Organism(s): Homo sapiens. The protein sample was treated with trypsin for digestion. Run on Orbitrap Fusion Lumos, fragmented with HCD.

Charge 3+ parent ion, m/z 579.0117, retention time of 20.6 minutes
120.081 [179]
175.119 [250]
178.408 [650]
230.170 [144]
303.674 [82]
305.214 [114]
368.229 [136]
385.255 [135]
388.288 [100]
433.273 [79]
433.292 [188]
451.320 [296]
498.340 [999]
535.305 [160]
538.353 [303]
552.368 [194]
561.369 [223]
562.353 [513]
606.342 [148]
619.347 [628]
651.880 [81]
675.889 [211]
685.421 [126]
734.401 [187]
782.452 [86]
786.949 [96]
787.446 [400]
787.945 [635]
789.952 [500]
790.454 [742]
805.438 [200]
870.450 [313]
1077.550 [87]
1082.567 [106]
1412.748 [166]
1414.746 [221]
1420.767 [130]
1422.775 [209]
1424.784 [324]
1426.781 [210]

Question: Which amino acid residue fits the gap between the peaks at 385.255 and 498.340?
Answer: They sit 113.085 apart, and that matches leucine or isoleucine (L/I) (residue mass 113.084).

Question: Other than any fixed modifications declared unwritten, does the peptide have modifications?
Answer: Yes, report a TMTpro tag on the N-terminus, a TMTpro tag on K2 and carbamidomethylation on C4.

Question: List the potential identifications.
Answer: (tmtpro)-QK(tmtpro)PC(cam)DLPLR
Reliability: 99%

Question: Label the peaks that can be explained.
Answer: [(175.119, "y1"), (385.255, "y3"), (498.340, "y4"), (870.450, "y7"), (651.880, "y8²⁺"), (433.273, "b1"), (433.292, "b2²⁺"), (619.347, "b5²⁺"), (675.889, "b6²⁺"), (368.229, "y3-NH3"), (305.214, "tag ion")]

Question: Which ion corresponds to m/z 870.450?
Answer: The identity of the m/z 870.450 peak is y7: the last 7 residues (PCDLPLR), charge 1+.

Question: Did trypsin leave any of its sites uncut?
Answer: None were missed.

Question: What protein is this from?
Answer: Insulin-like growth factor 2 mRNA-binding protein 3 (IGF2BP3, O00425), residues 191 to 199.